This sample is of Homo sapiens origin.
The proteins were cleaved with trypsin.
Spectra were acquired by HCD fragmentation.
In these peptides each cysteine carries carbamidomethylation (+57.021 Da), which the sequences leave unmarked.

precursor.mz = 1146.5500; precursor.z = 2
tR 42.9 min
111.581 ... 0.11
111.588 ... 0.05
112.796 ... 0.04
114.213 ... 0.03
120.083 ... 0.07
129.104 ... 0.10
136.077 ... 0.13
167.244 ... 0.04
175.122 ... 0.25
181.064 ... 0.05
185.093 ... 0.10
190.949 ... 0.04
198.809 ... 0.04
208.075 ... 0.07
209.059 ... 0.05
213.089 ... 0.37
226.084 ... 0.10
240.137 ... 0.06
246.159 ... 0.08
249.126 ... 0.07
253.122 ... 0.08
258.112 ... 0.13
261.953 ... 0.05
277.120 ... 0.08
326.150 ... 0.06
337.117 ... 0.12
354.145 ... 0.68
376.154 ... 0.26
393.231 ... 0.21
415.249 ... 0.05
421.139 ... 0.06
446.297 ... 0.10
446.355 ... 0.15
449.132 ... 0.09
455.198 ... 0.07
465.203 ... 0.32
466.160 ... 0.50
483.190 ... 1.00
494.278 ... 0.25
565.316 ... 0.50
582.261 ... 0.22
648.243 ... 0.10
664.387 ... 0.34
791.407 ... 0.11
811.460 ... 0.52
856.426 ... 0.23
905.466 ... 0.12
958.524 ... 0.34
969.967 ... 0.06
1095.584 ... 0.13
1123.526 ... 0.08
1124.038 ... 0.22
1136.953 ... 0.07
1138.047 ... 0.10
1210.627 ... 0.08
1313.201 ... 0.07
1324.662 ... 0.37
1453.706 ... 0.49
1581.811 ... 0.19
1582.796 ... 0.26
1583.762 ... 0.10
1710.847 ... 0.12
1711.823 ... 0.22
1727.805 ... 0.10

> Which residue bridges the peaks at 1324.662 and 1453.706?
The separation is 129.044, consistent with glutamate (E) at residue mass 129.043.

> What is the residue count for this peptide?
A total of 19 residues.

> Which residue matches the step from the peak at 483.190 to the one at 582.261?
They sit 99.071 apart, and that matches valine (V) (residue mass 99.068).

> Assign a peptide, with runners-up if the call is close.
(pyro)-QNQEVEKENSHFFVATFVR (confidence 99%)

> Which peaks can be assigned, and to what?
y1+ 175.12
y10+ 1210.63
y11+ 1324.66
y12+ 1453.71
y13+ 1581.81
y13++ 791.41
y14+ 1710.85
y15++ 905.47
b2+ 226.08
b3+ 354.15
b4+ 483.19
b5+ 582.26
b2-H2O+ 208.08
b2-NH3+ 209.06
b3-NH3+ 337.12
b4-NH3+ 466.16
a3+ 326.15
precursor-NH3++ 1138.05
immonium F 120.08

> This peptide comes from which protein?
Tubulin-specific chaperone C (TBCC, Q15814), residues 48 to 66.

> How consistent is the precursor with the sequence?
Error -5.1 ppm vs. calculated m/z 1146.5558.

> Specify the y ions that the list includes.
y1, y10, y11, y12, y13, y14 and y15.